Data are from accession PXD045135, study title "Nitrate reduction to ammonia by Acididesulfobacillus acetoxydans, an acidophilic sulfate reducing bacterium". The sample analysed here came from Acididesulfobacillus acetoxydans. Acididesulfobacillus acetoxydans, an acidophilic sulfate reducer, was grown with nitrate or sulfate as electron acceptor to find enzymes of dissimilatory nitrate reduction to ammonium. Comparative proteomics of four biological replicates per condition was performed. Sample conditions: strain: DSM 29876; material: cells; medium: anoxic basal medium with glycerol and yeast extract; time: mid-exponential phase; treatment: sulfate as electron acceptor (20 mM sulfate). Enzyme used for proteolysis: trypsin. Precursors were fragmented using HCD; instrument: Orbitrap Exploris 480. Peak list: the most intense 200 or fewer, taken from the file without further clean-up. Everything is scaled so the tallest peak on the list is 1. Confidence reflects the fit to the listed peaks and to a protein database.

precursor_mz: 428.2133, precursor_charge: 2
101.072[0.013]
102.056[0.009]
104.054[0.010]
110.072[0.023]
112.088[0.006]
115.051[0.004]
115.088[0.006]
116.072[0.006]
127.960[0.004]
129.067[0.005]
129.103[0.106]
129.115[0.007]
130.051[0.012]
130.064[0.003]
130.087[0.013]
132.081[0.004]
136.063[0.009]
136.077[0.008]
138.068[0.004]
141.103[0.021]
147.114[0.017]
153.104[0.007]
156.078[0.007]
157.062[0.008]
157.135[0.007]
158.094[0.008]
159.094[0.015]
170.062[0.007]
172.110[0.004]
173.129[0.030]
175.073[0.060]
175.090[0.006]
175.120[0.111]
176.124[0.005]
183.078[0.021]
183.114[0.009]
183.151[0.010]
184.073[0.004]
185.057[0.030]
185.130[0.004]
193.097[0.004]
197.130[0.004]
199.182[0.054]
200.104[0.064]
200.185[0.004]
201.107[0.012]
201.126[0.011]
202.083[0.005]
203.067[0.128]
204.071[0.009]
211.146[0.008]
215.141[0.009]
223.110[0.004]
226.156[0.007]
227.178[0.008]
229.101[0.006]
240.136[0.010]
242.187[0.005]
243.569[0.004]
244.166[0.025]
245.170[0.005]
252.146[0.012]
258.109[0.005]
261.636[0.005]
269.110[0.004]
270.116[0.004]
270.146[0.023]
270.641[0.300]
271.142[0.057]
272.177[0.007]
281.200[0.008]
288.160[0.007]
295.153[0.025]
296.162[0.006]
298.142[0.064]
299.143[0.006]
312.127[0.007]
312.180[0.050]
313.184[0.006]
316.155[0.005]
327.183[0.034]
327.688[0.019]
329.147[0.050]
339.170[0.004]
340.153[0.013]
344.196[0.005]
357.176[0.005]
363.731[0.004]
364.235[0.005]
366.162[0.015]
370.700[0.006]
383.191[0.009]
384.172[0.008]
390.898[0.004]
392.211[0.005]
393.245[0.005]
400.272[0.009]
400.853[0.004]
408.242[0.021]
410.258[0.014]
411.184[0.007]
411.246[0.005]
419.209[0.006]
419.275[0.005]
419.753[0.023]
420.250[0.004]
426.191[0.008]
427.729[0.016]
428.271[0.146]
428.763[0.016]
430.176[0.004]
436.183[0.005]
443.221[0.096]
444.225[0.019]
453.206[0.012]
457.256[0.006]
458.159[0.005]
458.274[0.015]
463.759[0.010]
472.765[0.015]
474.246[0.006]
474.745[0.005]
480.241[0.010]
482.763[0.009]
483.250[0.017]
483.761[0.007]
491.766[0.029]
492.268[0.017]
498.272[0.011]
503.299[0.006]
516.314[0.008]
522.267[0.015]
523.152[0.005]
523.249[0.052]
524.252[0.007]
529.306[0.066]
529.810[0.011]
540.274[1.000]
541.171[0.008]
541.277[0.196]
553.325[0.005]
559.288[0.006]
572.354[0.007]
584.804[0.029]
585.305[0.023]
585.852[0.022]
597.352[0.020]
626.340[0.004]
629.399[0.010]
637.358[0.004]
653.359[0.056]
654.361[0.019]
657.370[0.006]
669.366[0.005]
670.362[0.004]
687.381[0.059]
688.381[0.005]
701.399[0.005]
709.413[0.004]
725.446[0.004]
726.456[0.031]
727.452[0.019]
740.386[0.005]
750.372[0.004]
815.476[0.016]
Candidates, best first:
- DSLPMHR - high, 99%
Molecular formula: C35H58N12O11S; Monoisotopic mass: 854.4069 Da; Mass error: +6.0 ppm; Bond coverage: 6 of 6; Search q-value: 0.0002; Precursor neutral mass: 854.412 Da; Residues the ladder does not order: none
Peak assignments: 104.05 [imm M]; 110.07 [imm H]; 112.09 [imm R-17]; 129.12 [imm R]; 158.09 [y1-17]; 173.13 [SL-28 internal]; 175.07 [a2]; 175.12 [y1]; 176.12 [y1 M+1]; 183.11 [SL-18 internal]; 183.15 [LP-28 internal]; 185.06 [b2-18]; 201.11 [PM-28 internal]; 201.13 [SL internal]; 203.07 [b2]; 204.07 [b2 M+1]; 211.15 [LP internal]; 229.10 [PM internal]; 269.11 [MH internal]; 270.64 [y4^2]; 271.14 [y4^2 M+1]; 288.16 [a3]; 295.15 [y2-17]; 298.14 [b3-18]; 299.14 [b3-18 M+1]; 312.18 [y2]; 313.18 [y2 M+1]; 316.16 [b3]; 327.18 [y5^2]; 366.16 [PMH internal]; 370.70 [y6^2]; 419.21 [precursor-18^2]; 426.19 [y3-17]; 443.22 [y3]; 444.23 [y3 M+1]; 522.27 [y4-18]; 523.25 [y4-17]; 524.25 [y4-17 M+1]; 540.27 [y4]; 541.28 [y4 M+1]; 653.36 [y5]; 654.36 [y5 M+1]; 740.39 [y6]